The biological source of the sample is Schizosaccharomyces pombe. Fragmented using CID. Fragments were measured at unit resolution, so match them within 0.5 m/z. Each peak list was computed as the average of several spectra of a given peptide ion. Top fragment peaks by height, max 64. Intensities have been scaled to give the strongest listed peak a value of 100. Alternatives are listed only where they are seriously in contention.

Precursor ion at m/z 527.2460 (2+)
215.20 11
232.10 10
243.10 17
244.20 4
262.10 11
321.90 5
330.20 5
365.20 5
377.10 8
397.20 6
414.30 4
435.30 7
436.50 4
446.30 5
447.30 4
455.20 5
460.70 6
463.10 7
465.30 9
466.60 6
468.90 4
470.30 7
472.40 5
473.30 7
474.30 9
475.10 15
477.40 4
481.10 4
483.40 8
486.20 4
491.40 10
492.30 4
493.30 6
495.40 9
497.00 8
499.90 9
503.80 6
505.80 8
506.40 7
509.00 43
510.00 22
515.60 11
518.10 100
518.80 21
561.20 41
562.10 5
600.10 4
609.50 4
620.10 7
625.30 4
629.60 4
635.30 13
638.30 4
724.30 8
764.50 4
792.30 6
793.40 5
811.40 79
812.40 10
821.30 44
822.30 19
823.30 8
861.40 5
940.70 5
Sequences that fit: {"IESYPSDSR": 0.99}
Modified residues: none
Molecular formula: C44H68N12O18
From protein: Uncharacterized protein C18B11.11 (SPAC18B11.11, Q09716)
Order not shown by the fragments: I1-E2, P5-S6, S8-R9
Peak annotations:
215.20: a2
243.10: b2
262.10: y2
330.20: b3
377.10: y3
475.10: b4-18
493.30: b4
518.10: prec-18^2
561.20: y5
562.10: y5+i
724.30: y6
792.30: b7
811.40: y7
812.40: y7+i
861.40: b8-18